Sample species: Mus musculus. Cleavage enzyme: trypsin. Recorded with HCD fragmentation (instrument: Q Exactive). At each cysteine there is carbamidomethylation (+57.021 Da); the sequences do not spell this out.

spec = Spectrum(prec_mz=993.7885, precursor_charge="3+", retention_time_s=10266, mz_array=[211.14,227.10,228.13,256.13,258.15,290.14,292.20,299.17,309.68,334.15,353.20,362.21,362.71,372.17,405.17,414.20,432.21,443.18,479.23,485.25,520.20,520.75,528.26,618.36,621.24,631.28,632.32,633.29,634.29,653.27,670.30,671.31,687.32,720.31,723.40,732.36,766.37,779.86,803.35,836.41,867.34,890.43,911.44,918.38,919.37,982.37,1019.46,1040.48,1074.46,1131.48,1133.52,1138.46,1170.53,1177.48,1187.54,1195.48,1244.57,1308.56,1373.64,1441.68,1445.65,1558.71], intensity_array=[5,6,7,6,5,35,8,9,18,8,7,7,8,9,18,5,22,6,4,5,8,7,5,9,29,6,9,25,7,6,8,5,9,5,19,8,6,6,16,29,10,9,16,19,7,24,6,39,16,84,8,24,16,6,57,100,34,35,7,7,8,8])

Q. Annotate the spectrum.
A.
290.14: y2
405.17: y3
520.20: y4
621.24: y5
720.31: y6
867.34: y7
982.37: y8
1138.46: y10
1195.48: y11
1308.56: y12
211.14: b2
670.30: b6
911.44: b8
1040.48: b9
1187.54: b10
1373.64: b11
1558.71: b13
803.35: y7-CH4SO
1074.46: y10-CH4SO
1131.48: y11-CH4SO
1177.48: y11-H2O
1244.57: y12-CH4SO
653.27: b6-NH3
766.37: b7-NH3
1170.53: b10-NH3
227.10: PE internal
228.13: NL internal
299.17: ANL internal
334.15: FW internal
372.17: WAN internal
485.25: WANL internal

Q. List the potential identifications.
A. LPESENLQEFWANLIGGVDM(ox)VTDDDR - 0.90

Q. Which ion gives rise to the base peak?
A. m/z 1195.48 corresponds to y11, i.e. the last 11 residues (GGVDMVTDDDR), charge 1+.

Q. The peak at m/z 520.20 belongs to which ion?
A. For m/z 520.20, the assignment is y4: the last 4 residues (DDDR), charge 1+.

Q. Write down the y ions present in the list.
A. y2, y3, y4, y5, y6, y7, y8, y10, y11 and y12.